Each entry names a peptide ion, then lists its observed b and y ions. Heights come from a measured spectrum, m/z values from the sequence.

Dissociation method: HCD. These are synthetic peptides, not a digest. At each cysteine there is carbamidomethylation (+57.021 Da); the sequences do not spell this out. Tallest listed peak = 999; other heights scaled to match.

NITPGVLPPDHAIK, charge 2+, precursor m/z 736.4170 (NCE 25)
147.113 22 y1
228.134 457 b2
260.197 9 y2
329.182 384 b3
331.234 10 y3
389.216 5 y7(2+)
426.235 6 b4
445.758 2 y8(2+)
468.293 67 y4
483.256 11 b5
523.803 16 y10(2+)
572.330 999 y11(2+)
582.325 81 b6
583.320 24 y5
622.854 617 y12(2+)
663.364 4 b13(2+)
679.396 21 y13(2+)
680.373 22 y6
695.409 166 b7
777.425 583 y7
792.461 5 b8
890.509 216 y8
989.578 26 y9
1046.599 51 y10
1141.600 5 b11
1143.652 779 y11
1212.637 6 b12
1244.700 96 y12
1325.721 15 b13

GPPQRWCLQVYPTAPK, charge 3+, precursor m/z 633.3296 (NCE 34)
147.113 183 y1
155.081 461 b2
244.166 909 y2
252.134 159 b3
257.155 36 y5(2+)
315.203 213 y3
338.687 20 y6(2+)
361.690 15 b6(2+)
416.250 46 y4
441.706 47 b7(2+)
498.248 65 b8(2+)
513.303 702 y5
536.294 79 b5
562.277 70 b9(2+)
611.811 54 b10(2+)
676.366 324 y6
693.343 17 b11(2+)
722.373 46 b6
741.869 14 b12(2+)
759.898 42 y12(2+)
775.435 172 y7
792.393 23 b13(2+)
823.927 62 y13(2+)
872.454 999 y14(2+)
882.404 47 b7
903.493 97 y8
995.488 53 b8
1016.578 55 y9
1123.547 39 b9
1222.615 18 b10
1385.678 18 b11

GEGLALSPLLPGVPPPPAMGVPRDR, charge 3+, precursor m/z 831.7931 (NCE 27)
175.119 121 y1
187.071 55 b2
244.093 104 b3
357.177 52 b4
428.214 70 b5
541.298 65 b6
548.290 36 y10(2+)
596.816 48 y11(2+)
628.330 100 b7
645.343 474 y12(2+)
699.390 21 y6
723.388 42 y14(2+)
771.914 978 y15(2+)
828.456 122 y16(2+)
838.467 42 b9
884.998 45 y17(2+)
933.525 999 y18(2+)
951.551 78 b10
977.041 713 y19(2+)
998.520 12 y9
1033.583 365 y20(2+)
1069.101 323 y21(2+)
1095.573 19 y10
1125.643 14 y22(2+)
1154.154 29 y23(2+)
1160.130 29 b24(2+)
1192.625 15 y11
1204.694 38 b13
1289.678 64 y12

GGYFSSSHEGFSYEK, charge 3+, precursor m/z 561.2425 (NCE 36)
115.050 199 b2
147.113 967 y1
276.155 555 y2
278.114 361 b3
439.219 204 y3
498.725 730 y8(2+)
526.251 288 y4
542.241 310 y9(2+)
585.757 214 y10(2+)
629.273 999 y11(2+)
673.319 176 y5
702.807 422 y12(2+)
730.341 695 y6
859.383 765 y7
996.442 316 y8
1083.474 304 y9
1170.506 216 y10
1257.538 183 y11

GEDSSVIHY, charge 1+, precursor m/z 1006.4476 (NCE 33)
187.071 19 b2
302.098 46 b3
319.140 999 y2
389.130 51 b4
432.224 198 y3
476.162 66 b5
575.231 98 b6
618.325 25 y5
688.315 40 b7
705.357 55 y6
825.374 147 b8

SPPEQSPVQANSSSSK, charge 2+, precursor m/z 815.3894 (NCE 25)
147.113 71 y1
185.092 366 b2
411.187 119 b4
495.241 94 y5
539.246 241 b5
609.284 109 y6
626.278 314 b6
680.321 175 y7
723.347 999 y14(2+)
771.873 824 y15(2+)
808.380 125 y8
822.399 88 b8
950.458 120 b9
1004.501 648 y10
1091.533 447 y11
1219.591 190 y12
1445.687 645 y14

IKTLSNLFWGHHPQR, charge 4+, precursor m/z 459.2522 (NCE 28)
175.119 44 y1
200.619 28 y3(2+)
242.186 42 b2
269.148 47 y4(2+)
303.178 13 y2
306.488 31 y7(3+)
329.200 23 b6(2+)
337.678 155 y5(2+)
343.234 14 b3
355.511 88 y8(3+)
366.188 258 y6(2+)
385.742 20 b7(2+)
393.205 19 y9(3+)
400.230 349 y3
431.220 10 y10(3+)
456.318 16 b4
459.228 999 y7(2+)
460.230 98 y11(3+)
497.925 7 y12(3+)
511.277 9 b13(3+)
531.608 10 y13(3+)
532.762 740 y8(2+)
537.289 225 y4
543.350 16 b5
574.306 109 y14(3+)
589.304 125 y9(2+)
646.326 40 y10(2+)
657.393 188 b6
674.348 29 y5
689.842 146 y11(2+)
731.370 109 y6
746.384 25 y12(2+)
770.477 109 b7
796.908 18 y13(2+)
917.449 9 y7
1064.517 4 y8

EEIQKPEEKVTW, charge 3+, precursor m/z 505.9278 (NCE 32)
205.097 641 y1
259.092 232 b2
306.145 603 y2
444.727 416 y7(2+)
508.774 622 y8(2+)
533.308 111 y4
572.803 226 y9(2+)
629.346 209 y10(2+)
662.351 167 y5
791.393 104 y6
888.446 999 y7
1016.541 122 y8

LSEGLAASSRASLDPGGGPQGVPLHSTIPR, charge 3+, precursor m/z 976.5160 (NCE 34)
175.119 33 y1
201.123 45 b2
272.172 112 y2
355.701 106 y6(2+)
385.256 20 y3
387.187 47 b4
412.243 15 y7(2+)
460.769 125 y8(2+)
486.303 36 y4
500.271 26 b5
510.303 13 y9(2+)
538.814 10 y10(2+)
573.336 149 y5
622.336 51 b13(2+)
642.346 18 b7
651.370 61 y12(2+)
679.881 22 y13(2+)
710.394 107 y6
785.428 170 y16(2+)
823.478 41 y7
862.434 13 b19(2+)
920.531 999 y8
954.974 31 b21(2+)
972.511 38 b10
1019.600 51 y9
1043.548 17 b11
1076.621 146 y10
1100.085 12 y22(2+)
1130.580 32 b12
1143.601 35 y23(2+)
1179.120 50 y24(2+)
1204.680 23 y11
1214.638 61 y25(2+)
1243.664 33 b13
1299.691 27 y27(2+)
1301.732 42 y12
1358.691 467 b14
1364.212 13 y28(2+)
1407.728 10 y29(2+)
1415.775 12 y14
1455.744 10 b15
1472.797 15 y15
1512.765 17 b16
1569.850 152 y16
1626.808 50 b18

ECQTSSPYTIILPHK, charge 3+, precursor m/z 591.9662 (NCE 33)
147.113 90 y1
284.172 172 y2
290.081 107 b2
360.742 12 y6(2+)
381.224 999 y3
418.139 16 b3
494.309 278 y4
519.187 52 b4
541.324 192 y9(2+)
584.840 43 y10(2+)
607.393 372 y5
628.356 11 y11(2+)
693.251 66 b6
720.477 246 y6
821.524 423 y7
984.588 101 y8
1081.641 141 y9
1168.672 15 y10
1255.704 20 y11

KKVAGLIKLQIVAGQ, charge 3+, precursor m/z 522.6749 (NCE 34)
129.102 450 b2(2+)
147.076 999 y1
204.098 795 y2
214.155 91 b4(2+)
257.197 133 b2
275.135 254 y3
299.208 32 b6(2+)
356.266 114 b3
374.203 46 y4
419.797 14 b8(2+)
427.303 107 b4
476.339 60 b9(2+)
484.324 53 b5
487.287 32 y5
540.369 343 b10(2+)
596.911 499 b11(2+)
597.408 444 b6
646.445 202 b12(2+)
681.963 76 b13(2+)
710.492 330 b7
838.587 78 b8
856.525 16 y8
951.671 77 b9
1079.730 43 b10

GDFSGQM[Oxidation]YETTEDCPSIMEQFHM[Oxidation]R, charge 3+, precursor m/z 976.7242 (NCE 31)
175.119 281 y1
320.124 255 b3
322.154 262 y2
407.156 211 b4
459.213 429 y3
497.715 204 y7(2+)
554.257 115 y8(2+)
606.282 289 y4
646.300 544 y10(2+)
726.315 260 y11(2+)
734.340 278 y5
739.272 236 b7
783.829 114 y12(2+)
848.350 99 y13(2+)
863.383 552 y6
898.874 195 y14(2+)
949.398 416 y15(2+)
994.423 999 y7
1013.919 128 y16(2+)
1095.450 272 y17(2+)
1107.507 208 y8
1168.968 164 y18(2+)
1194.539 184 y9
1291.592 722 y10
1451.623 172 y11
1566.650 120 y12